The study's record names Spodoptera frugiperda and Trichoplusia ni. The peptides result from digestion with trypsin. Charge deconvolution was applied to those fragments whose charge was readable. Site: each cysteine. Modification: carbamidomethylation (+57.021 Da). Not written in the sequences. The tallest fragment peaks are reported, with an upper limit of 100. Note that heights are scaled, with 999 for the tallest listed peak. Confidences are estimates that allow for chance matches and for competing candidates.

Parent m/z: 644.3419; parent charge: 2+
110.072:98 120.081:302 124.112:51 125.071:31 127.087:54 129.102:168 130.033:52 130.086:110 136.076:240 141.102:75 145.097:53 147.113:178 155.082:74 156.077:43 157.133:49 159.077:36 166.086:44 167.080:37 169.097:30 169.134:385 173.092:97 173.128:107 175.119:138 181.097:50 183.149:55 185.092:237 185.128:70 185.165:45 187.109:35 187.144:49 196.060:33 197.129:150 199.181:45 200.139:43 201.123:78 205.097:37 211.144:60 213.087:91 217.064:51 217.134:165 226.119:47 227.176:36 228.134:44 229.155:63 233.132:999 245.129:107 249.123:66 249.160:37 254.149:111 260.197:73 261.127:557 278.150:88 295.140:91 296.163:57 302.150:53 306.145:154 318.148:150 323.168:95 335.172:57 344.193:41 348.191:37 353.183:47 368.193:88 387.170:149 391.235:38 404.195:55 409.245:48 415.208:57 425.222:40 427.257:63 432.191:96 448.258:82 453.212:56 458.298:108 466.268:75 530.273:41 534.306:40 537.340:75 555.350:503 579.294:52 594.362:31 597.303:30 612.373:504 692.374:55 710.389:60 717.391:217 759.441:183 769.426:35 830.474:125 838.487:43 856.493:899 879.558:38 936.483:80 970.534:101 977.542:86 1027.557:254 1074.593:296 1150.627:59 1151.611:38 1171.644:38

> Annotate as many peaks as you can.
120.081 imm. F, 127.087 int(GP-CO), 129.102 y1-H2O, 130.086 y1-NH3, 147.113 y1, 155.082 int(GP), 197.129 b2-CH4SO, 205.097 int(FG), 217.134 int(PF-CO), 233.132 a2, 245.129 int(PF), 254.149 b3-CH4SO, 260.197 y2, 261.127 b2, 278.150 int(PPT-H2O), 296.163 int(PPT), 302.150 int(PFG), 318.148 b3, 353.183 int(GPPT), 368.193 b4-CH4SO, 404.195 a4, 409.245 int(PPTL), 432.191 b4, 458.298 y4, 537.340 y5-H2O, 555.350 y5, 594.362 y6-H2O, 597.303 int(PFGPPT), 612.373 y6, 759.441 y7, 838.487 y8-H2O, 856.493 y8, 970.534 y9, 1027.557 y10

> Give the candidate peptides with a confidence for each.
M[Oxidation]LGNPFGPPTLK (confident)

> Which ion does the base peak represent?
The peak at m/z 233.132 is the ion a2, which here means the first 2 residues (ML), charge 1+, minus CO.